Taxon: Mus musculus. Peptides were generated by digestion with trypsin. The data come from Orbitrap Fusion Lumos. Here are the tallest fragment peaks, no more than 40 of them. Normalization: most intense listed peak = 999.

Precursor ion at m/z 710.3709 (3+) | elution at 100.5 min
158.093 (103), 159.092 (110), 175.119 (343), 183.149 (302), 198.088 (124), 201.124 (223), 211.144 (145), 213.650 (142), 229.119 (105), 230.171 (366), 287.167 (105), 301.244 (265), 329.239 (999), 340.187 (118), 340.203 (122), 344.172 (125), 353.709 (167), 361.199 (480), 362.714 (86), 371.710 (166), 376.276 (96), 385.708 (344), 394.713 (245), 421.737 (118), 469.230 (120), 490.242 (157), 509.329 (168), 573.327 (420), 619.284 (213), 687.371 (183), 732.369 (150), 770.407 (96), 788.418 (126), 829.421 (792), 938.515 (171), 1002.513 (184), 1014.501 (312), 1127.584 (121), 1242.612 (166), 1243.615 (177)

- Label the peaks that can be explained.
  * 175.119 = y1 +R
* 361.199 = y2 +W
* 490.242 = y3 +E
* 619.284 = y4 +E
* 732.369 = y5 +I
* 829.421 = y6 +P
* 1014.501 = y8 +GQ
* 1127.584 = y9 +L
* 1242.612 = y10 +D
* 329.239 = b1 +[+229.1629]-V
* 573.327 = b3 +PM[+15.9949]
* 687.371 = b4 +N
* 788.418 = b5 +T
* 1002.513 = b7 +VD
* 158.093 = y1-NH3
* 344.172 = y2-NH3
* 509.329 = b3-CH4SO
* 770.407 = b5-H2O
* 938.515 = b7-CH4SO
* 301.244 = a1
* 183.149 = internal-PI-CO
* 201.124 = internal-TV
* 211.144 = internal-PI
* 229.119 = internal-DL
* 340.187 = internal-PIE
* 469.230 = internal-PIEE
* 159.092 = imm. W
* 230.171 = whole tag
* 1243.615 = y10 isotope

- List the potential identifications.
  [+229.1629]-VPM[+15.9949]NTVDLGQPIEEWR
Reliability: 99%

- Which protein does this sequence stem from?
  Synaptotagmin-2 (Syt2, P46097), residues 246 to 261 (shared; other genes: 1).

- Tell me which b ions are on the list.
  b1, b3, b4, b5 and b7.